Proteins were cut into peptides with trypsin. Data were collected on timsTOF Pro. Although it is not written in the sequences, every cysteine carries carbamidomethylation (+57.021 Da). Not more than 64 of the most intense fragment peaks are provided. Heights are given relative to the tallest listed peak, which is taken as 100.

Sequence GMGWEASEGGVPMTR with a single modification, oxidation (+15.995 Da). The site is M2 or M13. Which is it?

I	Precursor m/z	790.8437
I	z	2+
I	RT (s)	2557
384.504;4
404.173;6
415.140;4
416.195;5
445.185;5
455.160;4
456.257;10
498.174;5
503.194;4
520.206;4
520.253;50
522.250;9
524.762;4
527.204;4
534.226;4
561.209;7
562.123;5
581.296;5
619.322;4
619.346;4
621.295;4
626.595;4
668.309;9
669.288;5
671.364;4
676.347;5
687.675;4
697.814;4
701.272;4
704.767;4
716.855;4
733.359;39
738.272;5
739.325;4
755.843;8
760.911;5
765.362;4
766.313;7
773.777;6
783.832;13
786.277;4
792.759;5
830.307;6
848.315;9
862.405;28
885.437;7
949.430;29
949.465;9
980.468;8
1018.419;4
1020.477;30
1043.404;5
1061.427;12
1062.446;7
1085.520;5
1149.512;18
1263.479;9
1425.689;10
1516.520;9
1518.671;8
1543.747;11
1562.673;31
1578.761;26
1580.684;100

The modification sits at M13, so the peptide is GMGWEASEGGVPM[Oxidation]TR. Placement on M13 fits y4 at 520.253, y7 at 733.359 and y10 at 1020.477; placement on M2 does not.

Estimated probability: 99%
Peak annotations:
456.257  y4-CH4SO
520.253  y4
561.209  b5
619.322  y5
668.309  y12 2+
676.347  y6
701.272  b7-H2O
733.359  y7
830.307  b8-H2O
848.315  b8
862.405  y8
885.437  y9-CH4SO
949.430  y9
1020.477  y10
1043.404  b11-H2O
1061.427  b11
1085.520  y11-CH4SO
1149.512  y11
1580.684  prec